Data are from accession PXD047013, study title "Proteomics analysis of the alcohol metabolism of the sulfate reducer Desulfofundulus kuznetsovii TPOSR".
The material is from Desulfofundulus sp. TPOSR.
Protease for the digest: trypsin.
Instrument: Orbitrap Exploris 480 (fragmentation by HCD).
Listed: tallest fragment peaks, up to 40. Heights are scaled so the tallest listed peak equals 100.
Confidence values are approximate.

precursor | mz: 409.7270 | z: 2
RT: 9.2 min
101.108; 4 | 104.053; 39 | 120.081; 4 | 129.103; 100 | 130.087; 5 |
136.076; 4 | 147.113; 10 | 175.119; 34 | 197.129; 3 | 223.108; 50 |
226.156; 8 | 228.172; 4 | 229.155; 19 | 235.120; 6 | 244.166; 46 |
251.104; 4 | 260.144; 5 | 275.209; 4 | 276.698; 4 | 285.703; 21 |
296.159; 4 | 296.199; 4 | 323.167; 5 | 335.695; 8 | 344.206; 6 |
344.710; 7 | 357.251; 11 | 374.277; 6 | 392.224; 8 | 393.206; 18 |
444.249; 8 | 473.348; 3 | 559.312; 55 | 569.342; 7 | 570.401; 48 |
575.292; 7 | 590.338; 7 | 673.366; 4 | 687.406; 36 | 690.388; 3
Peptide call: MKSDLPK, probability 98%
PTMs: none | Chemical formula: C35H63N9O11S | Mass error: +3.3 ppm | Explained intensity: 55% | Bonds covered: 5 of 6 | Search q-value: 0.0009
Annotated peaks:
101.108; 4 "imm. K" | 104.053; 39 "imm. M" | 120.081; 4 "?" | 129.103; 100 "y1-H2O+" | 130.087; 5 "y1-NH3+" |
136.076; 4 "?" | 147.113; 10 "y1+" | 175.119; 34 "?" | 197.129; 3 "?" | 223.108; 50 "?" |
226.156; 8 "y2-H2O+" | 228.172; 4 "?" | 229.155; 19 "?" | 235.120; 6 "?" | 244.166; 46 "y2+" |
251.104; 4 "?" | 260.144; 5 "b2+" | 275.209; 4 "?" | 276.698; 4 "?" | 285.703; 21 "?" |
296.159; 4 "?" | 296.199; 4 "?" | 323.167; 5 "?" | 335.695; 8 "y6-NH3++" | 344.206; 6 "y6++" |
344.710; 7 "?" | 357.251; 11 "y3+" | 374.277; 6 "?" | 392.224; 8 "?" | 393.206; 18 "?" |
444.249; 8 "internal-KSDL" | 473.348; 3 "?" | 559.312; 55 "y5+" | 569.342; 7 "?" | 570.401; 48 "?" |
575.292; 7 "b5+" | 590.338; 7 "?" | 673.366; 4 "?" | 687.406; 36 "y6+" | 690.388; 3 "?"